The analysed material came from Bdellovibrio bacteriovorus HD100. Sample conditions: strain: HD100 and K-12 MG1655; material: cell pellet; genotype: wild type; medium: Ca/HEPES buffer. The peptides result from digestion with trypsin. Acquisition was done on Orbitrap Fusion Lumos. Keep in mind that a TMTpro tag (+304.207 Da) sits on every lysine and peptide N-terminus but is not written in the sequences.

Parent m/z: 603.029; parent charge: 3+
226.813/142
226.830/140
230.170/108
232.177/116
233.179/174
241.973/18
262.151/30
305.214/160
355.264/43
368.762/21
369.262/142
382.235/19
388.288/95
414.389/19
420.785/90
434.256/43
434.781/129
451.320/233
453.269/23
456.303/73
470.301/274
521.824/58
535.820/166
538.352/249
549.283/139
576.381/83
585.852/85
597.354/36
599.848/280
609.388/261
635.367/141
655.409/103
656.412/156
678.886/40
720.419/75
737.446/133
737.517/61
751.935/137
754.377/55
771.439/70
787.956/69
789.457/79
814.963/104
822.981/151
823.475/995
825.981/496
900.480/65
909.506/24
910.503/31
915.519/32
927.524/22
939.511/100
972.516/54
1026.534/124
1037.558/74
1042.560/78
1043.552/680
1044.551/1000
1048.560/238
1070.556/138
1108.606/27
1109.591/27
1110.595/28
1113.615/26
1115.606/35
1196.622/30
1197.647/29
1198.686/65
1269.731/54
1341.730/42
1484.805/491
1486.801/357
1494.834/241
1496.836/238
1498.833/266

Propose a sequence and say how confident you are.
  KMAMQASK 99%

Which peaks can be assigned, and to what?
599.848 is b5 2+, 470.301 is b3 2+, 609.388 is y3, 538.352 is y2, 451.320 is y1, 535.820 is b4 2+, 305.214 is intact tag, 369.262 is b1 2+, 635.367 is b6 2+, 1070.556 is y7, 737.446 is y4, 434.781 is b2 2+, 720.419 is y4-NH3, 1198.686 is b5, 737.517 is b1, 1269.731 is b6, 678.886 is b7 2+, 597.354 is precursor-NH3 3+